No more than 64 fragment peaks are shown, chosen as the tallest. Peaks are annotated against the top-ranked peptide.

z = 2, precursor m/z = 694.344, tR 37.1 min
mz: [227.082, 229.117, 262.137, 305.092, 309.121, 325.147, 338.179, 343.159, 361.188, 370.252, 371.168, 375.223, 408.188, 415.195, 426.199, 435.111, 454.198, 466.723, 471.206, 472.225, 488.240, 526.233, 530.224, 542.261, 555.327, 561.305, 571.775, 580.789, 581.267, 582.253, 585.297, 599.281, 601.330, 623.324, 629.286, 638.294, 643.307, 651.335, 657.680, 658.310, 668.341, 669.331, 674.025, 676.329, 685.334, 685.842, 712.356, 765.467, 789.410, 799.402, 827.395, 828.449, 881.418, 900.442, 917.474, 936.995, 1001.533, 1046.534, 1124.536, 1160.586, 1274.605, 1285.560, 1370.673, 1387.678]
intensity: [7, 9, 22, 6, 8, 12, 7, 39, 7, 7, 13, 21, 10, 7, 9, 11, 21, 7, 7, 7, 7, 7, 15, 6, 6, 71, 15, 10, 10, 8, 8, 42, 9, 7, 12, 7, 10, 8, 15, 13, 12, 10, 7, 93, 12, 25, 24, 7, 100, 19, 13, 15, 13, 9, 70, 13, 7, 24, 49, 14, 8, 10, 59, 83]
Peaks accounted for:
m/z 229.117: b2
m/z 262.137: y2
m/z 325.147: b3-H2O
m/z 343.159: b3
m/z 371.168: internal-NQQ
m/z 375.223: y3
m/z 415.195: internal-LDW
m/z 454.198: b4-NH3
m/z 530.224: internal-DWLD
m/z 561.305: y4
m/z 571.775: y9-NH3²⁺
m/z 581.267: b5-H2O
m/z 582.253: b5-NH3
m/z 599.281: b5
m/z 629.286: y10-NH3²⁺
m/z 658.310: y5-H2O
m/z 676.329: y5
m/z 685.334: parent-H2O²⁺
m/z 685.842: parent-NH3²⁺
m/z 712.356: b6
m/z 789.410: y6
m/z 827.395: b7
m/z 900.442: y7-NH3
m/z 917.474: y7
m/z 1274.605: y10
m/z 1387.678: parent
Peptide: LDNQQLDWLDK (0.99)
PTMs: none
Calculated monoisotopic mass: 1386.6779 Da
Matched intensity: 63%
Bond coverage: 9 of 10
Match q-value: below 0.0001
Organism: Caulobacter vibrioides
Neutral mass: 1386.673 Da
Order taken from the database: D10-K11

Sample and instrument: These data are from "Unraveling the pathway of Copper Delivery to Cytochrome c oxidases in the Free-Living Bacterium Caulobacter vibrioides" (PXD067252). The biological material was derived from Caulobacter vibrioides NA1000. Sample details: strain: NA1000; material: whole cells. Enzymatic digestion was performed using trypsin. MS instrument: timsTOF Pro.